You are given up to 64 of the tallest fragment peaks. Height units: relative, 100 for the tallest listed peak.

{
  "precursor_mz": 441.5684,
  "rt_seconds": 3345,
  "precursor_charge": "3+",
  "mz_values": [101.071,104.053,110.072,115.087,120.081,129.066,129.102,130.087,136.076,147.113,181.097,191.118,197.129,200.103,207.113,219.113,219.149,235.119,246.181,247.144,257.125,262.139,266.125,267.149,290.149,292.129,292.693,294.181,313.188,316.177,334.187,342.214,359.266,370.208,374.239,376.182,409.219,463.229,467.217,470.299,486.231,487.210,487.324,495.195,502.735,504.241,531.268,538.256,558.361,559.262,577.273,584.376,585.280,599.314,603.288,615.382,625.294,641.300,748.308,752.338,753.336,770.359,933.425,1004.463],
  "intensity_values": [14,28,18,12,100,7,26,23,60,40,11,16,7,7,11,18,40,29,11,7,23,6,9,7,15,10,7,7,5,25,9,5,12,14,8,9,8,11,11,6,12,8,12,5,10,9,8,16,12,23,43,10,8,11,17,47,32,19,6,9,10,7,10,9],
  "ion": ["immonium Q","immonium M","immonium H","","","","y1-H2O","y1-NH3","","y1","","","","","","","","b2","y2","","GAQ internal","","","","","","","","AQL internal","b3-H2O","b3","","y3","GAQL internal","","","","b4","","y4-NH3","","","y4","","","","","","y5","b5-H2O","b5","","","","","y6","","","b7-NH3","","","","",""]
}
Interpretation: HPVENMGAQLVK
Probability: 0.99
Mods: none; Calculated mass: 1321.6813 Da; Precursor error: +1.6 ppm; Matched intensity: 42%; From protein: Chaperonin GroEL (groEL, B9L698); Protein positions: 64-75; Precursor neutral mass: 1321.683 Da

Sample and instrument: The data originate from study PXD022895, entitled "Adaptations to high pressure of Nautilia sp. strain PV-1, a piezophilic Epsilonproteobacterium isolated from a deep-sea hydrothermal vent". The sample material stems from Nautilia sp. PV-1. Cells lysed in Laemmli buffer with sonication and urea, SDS-PAGE gel bands trypsin-digested, peptides desalted on a precolumn and separated on a 75 µm nano column; label-free spectral counting on Q Exactive HF with nanoelectrospray. Experimental condition: strain: PV-1; material: cells; genome: NZ_CP026530. Proteolysis was carried out with trypsin. Recorded on Q Exactive HF.